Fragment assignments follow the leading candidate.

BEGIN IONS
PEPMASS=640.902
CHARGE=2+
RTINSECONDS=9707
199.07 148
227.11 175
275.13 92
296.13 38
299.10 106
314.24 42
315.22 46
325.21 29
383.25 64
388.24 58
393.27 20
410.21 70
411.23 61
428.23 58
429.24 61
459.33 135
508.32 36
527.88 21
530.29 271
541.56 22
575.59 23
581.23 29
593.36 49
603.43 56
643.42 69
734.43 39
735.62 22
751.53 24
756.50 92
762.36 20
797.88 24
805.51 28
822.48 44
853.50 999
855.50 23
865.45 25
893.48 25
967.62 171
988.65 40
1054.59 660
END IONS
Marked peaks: 275.13 = y3 +GAK, 388.24 = y4 +I, 459.33 = y5 +A, 530.29 = y6 +A, 643.42 = y7 +L, 756.50 = y8 +I, 853.50 = y9 +P, 967.62 = y10 +N, 1054.59 = y11 +S, 527.88 = y11²⁺, 227.11 = b2 +LL, 314.24 = b3 +S, 428.23 = b4 +N, 751.53 = b7 +PIL, 822.48 = b8 +A, 893.48 = b9 +A, 296.13 = b3-H2O, 410.21 = b4-H2O, 508.32 = b5-NH3, 734.43 = b7-NH3, 805.51 = b8-NH3, 988.65 = b10-H2O, 199.07 = a2, 735.62 = b7-NH3 13C
Potential peptides:
  LLSNPILAAIGAK - confident, 99%
Modifications: none
Elemental formula: C59H105N15O16
Theoretical neutral mass: 1279.7864 Da
Explained intensity: 84%
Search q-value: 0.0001
Order taken from the database: G11-K13

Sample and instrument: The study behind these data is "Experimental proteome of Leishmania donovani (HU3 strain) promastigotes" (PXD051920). This one is from Leishmania donovani. Sample details: strain: HU3; material: promastigote cells; time: mid-logarithmic growth phase; medium: RPMI with 10% fetal bovine serum and hemin. Digestion of the proteins employed trypsin. MS used: LTQ Orbitrap Velos. Low-resolution MS/MS; allow 0.5 m/z on fragment masses.